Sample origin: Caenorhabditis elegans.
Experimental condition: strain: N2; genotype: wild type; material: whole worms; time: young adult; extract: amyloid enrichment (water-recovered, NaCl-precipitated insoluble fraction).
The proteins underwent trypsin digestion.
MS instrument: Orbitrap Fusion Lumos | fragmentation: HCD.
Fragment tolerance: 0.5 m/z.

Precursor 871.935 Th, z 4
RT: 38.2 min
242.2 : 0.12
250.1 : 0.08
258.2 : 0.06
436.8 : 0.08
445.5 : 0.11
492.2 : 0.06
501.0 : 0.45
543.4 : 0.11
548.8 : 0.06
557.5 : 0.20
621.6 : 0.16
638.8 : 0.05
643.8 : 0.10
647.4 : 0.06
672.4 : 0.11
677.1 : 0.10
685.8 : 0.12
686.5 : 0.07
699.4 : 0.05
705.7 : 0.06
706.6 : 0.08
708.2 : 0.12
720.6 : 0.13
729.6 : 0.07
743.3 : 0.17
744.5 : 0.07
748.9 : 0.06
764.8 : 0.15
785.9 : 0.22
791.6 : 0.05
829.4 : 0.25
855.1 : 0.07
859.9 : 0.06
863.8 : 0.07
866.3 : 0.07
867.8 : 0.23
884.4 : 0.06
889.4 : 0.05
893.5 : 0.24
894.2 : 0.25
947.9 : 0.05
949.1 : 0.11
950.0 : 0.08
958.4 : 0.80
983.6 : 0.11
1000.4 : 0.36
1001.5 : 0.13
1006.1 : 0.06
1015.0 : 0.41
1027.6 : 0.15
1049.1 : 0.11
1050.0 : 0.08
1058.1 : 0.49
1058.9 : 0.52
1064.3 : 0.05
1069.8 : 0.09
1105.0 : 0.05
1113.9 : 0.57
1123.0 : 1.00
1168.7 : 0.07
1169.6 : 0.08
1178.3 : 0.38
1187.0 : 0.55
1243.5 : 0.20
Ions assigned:
- y(19)++, 1123.0
- y(16)++, 958.4
- b(28)+++ or y(19)-H2O++, 1113.9
- y(20)++, 1187.0
- y(18)++, 1058.1
- b(8)++, 501.0
- y(17)++, 1015.0
- b(8), 1000.4
- y(21)+++ or y(14)++, 829.4
- y(15)++, 893.5
- p-H2O++++, 867.8
- b(13)++, 785.9
- y(21)++, 1243.5
- b(9)++, 557.5
- b(6), 743.3
- b(10)++, 621.6
- y(13)++, 764.8
- b(8) isotope, 1001.5
- y(12)++, 708.2
- b(11)++, 685.8
- b(5), 672.4
- b(4), 543.4
- y(18)-H2O++, 1049.1
- y(16)-H2O++, 949.1
- y(17)+++ or b(11)-H2O++, 677.1
- b(7)++, 436.8
- a(2), 250.1
- b(12)++, 729.6
- y(19)+++, 748.9
- y(15)-H2O++, 884.4
- y(20)+++, 791.6
Shortlist:
#1 NYQHEAEQLQESLEEEIEGKNEILRQLSK: 0.99
Modifications: none | Formula: C148H238N42O55 | Protein match: Myosin-4 (unc-54, P02566) | Residues: 1344-1372 | Protein's organism: Caenorhabditis elegans | Neutral mass: 3483.711 Da | Order taken from the database: N1-H4, E18-K29